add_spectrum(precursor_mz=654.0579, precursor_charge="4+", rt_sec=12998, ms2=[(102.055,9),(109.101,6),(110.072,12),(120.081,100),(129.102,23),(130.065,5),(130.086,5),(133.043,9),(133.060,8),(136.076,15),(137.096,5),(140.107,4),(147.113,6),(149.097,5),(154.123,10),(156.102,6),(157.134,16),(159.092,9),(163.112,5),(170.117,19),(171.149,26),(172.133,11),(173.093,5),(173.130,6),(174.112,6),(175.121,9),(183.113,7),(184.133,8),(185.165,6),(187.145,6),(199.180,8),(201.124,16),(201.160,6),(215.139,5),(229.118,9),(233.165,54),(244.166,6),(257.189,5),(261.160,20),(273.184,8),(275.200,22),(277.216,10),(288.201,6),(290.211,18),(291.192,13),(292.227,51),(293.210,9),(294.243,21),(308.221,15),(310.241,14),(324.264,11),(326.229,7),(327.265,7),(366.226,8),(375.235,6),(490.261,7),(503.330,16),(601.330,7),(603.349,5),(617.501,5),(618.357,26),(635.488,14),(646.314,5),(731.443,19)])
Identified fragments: y1 +K 147.113, y4 +SLR 503.330, y5 +D 618.357, y6 +I 731.443, y6 2+ 366.226, b2 +FL 261.160, y1-H2O 129.102, y1-NH3 130.086, y5-NH3 601.330, a2 233.165, E immonium 102.055, H immonium 110.072, F immonium 120.081, C(cam) immonium 133.043, W immonium 159.092
Match: FLLDC(cam)GWDEHFSM(ox)DIIDSLRK
Conf.: fairly high
Also possible: -
Modified residues: carbamidomethylation on C5 and oxidation on M13
Elemental formula: C116H173N29O36S2
Calculated mass: 2612.2039 Da
Precursor error: -0.6 ppm
Share of listed intensity explained: 39%
Bond coverage: 5 of 20
Protein match: Cleavage and polyadenylation specificity factor subunit 2 (CPSF2, Q9P2I0)
Measured neutral mass: 2612.202 Da

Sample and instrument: The sample material stems from Homo sapiens. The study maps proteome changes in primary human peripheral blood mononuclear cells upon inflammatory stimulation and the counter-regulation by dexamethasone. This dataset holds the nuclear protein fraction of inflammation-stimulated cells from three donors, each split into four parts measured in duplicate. The digestion used trypsin. Fragmented using HCD.